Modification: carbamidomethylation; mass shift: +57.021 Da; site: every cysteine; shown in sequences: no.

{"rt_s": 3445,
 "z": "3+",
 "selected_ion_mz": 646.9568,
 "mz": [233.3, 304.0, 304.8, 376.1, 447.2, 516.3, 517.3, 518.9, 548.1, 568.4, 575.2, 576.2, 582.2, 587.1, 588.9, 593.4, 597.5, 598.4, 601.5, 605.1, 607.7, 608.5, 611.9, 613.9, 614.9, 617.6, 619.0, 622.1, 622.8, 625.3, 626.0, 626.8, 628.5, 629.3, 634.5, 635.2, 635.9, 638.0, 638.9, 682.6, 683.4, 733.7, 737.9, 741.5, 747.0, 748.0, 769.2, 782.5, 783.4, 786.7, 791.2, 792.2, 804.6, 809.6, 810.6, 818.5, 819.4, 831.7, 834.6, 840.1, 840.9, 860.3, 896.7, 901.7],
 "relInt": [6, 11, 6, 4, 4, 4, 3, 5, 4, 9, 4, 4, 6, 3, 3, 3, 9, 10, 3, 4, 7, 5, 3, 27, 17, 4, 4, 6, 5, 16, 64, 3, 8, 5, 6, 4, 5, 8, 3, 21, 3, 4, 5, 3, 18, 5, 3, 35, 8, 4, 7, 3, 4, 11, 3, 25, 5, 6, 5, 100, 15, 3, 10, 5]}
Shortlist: {"M[+15.9949]LDAEDIVNT[+79.9663]PKPDER": "high"}
Monoisotopic mass: 1937.8442 Da | Explained intensity: 46% | Bonds covered: 10 of 15 | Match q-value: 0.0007 | Source protein: Alpha-actinin-2 (Actn2, Q9JI91) | Species: Mus musculus | Measured neutral mass: 1937.849 Da | Order not fixed by the main ion series: V8-T10, P11-K12, P13-D14, E15-R16
Marked peaks:
304.0  y2
516.3  y4
741.5  y6
568.4  y9^2
625.3  y10^2
682.6  y11^2
747.0  y12^2
782.5  y13^2
840.1  y14^2
896.7  y15^2
598.4  y15^3
376.1  b3
447.2  b4
576.2  b5
818.5  b14^2
809.6  b14-H2O^2

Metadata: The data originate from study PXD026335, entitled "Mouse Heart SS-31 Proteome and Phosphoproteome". The sample was sourced from Mus musculus. Experimental condition: material: heart; extract: phosphopeptide enrichment (Fe-IMAC); method: LTQ Orbitrap Velos, CID ion trap MS/MS. The digestion used trypsin. Fragment ions were generated by CID. Fragment m/z values are accurate only to about 0.5.